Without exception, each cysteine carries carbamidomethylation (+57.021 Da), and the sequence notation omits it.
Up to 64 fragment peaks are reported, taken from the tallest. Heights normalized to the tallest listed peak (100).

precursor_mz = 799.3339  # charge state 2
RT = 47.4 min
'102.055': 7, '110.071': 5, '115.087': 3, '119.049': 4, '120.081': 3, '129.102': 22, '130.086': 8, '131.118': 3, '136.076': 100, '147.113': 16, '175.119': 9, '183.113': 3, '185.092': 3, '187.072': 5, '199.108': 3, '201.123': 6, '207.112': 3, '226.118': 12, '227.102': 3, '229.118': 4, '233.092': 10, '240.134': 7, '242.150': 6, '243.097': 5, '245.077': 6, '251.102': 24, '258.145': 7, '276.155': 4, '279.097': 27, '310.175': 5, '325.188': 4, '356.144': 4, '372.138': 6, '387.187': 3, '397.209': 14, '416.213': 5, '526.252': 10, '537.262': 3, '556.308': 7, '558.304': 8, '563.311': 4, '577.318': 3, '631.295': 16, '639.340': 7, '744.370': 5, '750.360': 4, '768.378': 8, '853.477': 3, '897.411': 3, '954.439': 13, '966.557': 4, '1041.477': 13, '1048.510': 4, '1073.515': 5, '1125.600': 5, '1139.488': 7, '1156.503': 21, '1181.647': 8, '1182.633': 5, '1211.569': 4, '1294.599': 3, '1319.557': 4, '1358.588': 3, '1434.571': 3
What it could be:
1) YDYN(+0.98)SGEELESYK: secure
Modified residues: deamidation on N4
Theoretical neutral mass: 1596.6468 Da
Precursor mass error: +4.1 ppm
Explained intensity: 59%
Protein: Serine-threonine kinase receptor-associated protein (STRAP, Q9Y3F4)
Position in protein: 250-262
Species: Homo sapiens
Peak labels: 102.055 is Imm-E, 129.102 is y1-H2O, 130.086 is y1-NH3, 136.076 is Imm-Y, 147.113 is y1, 187.072 is internal-GE, 251.102 is a2, 279.097 is b2, 310.175 is y2, 397.209 is y3, 526.252 is y4, 639.340 is y5, 750.360 is y6-H2O, 768.378 is y6, 897.411 is y7, 954.439 is y8, 1041.477 is y9, 1139.488 is y10-NH3, 1156.503 is y10, 1319.557 is y11, 1434.571 is y12

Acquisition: Origin (species): Homo sapiens. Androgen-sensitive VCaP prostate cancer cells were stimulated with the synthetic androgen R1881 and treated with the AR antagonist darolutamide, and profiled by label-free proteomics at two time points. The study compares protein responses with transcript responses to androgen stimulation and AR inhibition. The sample: strain: VCaP; material: prostate cancer cell line. Protease: trypsin. Acquisition: HCD on Q Exactive Plus.